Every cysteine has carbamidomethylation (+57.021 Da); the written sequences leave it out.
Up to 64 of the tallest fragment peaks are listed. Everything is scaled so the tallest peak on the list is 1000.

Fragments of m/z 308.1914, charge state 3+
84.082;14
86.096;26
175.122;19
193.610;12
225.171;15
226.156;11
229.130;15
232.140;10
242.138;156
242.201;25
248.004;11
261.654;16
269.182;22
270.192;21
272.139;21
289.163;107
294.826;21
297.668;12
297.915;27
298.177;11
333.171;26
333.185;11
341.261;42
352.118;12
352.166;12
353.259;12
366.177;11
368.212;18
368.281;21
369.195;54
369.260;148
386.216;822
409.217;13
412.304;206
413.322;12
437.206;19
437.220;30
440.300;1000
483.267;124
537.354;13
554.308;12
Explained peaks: 175.12 = y1 +R; 232.14 = y2 +G; 289.16 = y3 +G; 386.22 = y4 +P; 193.61 = y4^2; 483.27 = y5 +P; 242.14 = y5^2; 554.31 = y6 +A; 270.19 = b2 +RI; 369.26 = b3 +V; 440.30 = b4 +A; 537.35 = b5 +P; 269.18 = b5^2; 272.14 = y3-NH3; 369.20 = y4-NH3; 242.20 = a2; 341.26 = a3; 412.30 = a4; 86.10 = Imm-L/I
Leading candidate: RIVAPPGGR (prob. 99%)
Calculated mass: 921.5508 Da; Error: +1.7 ppm; Explained intensity: 89%; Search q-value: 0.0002; Observed mass: 921.552 Da; Order not shown by the fragments: R1-I2

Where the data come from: Source organism: Homo sapiens. Sample conditions: material: induced pluripotent stem cells; strain: 32R1-P32. Digestion was done with trypsin. The instrument was TripleTOF 5600.